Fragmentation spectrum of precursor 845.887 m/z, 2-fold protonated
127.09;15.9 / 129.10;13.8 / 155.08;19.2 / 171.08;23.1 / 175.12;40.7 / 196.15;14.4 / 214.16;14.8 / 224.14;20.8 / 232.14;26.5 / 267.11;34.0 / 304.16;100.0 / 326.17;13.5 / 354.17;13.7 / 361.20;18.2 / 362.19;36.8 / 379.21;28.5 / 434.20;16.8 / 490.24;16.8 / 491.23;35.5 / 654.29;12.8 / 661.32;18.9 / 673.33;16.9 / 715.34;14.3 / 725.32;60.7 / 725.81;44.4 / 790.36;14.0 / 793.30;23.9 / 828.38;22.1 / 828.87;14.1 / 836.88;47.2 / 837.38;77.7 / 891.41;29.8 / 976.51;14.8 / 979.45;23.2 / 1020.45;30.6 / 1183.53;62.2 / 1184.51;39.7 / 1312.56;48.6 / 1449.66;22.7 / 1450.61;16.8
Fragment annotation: y1 175.12 | a2 214.16 | b2-18 224.14 | int. HE 267.11 | y2 304.16 | b3-18 361.20 | b3-17 362.19 | b3 379.21 | b4-18 490.24 | b4-17 491.23 | b5-17 654.29 | y5 661.32 | y11^2 725.32 | y6 790.36 | prec-18^2 836.88 | prec-17^2 837.38 | y7 891.41 | y8 1020.45 | y9 1183.53 | y10 1312.56
Interpretation: QLHEYETELEDER
Reliability: 0.99
Elemental formula: C71H107N19O29 | Theoretical neutral mass: 1689.7482 Da | Explained intensity: 65% | Species: Homo sapiens | Observed mass: 1689.759 Da | Order taken from the database: Q1-L2, L9-D11

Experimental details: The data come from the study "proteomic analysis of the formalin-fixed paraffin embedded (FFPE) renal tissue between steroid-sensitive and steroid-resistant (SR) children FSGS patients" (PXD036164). The analysed material came from Homo sapiens. Experimental condition: material: kidney biopsy, formalin-fixed paraffin-embedded; clinical group: focal segmental glomerulosclerosis (children). The protease here was trypsin. Instrument and fragmentation method: Q Exactive HF, HCD.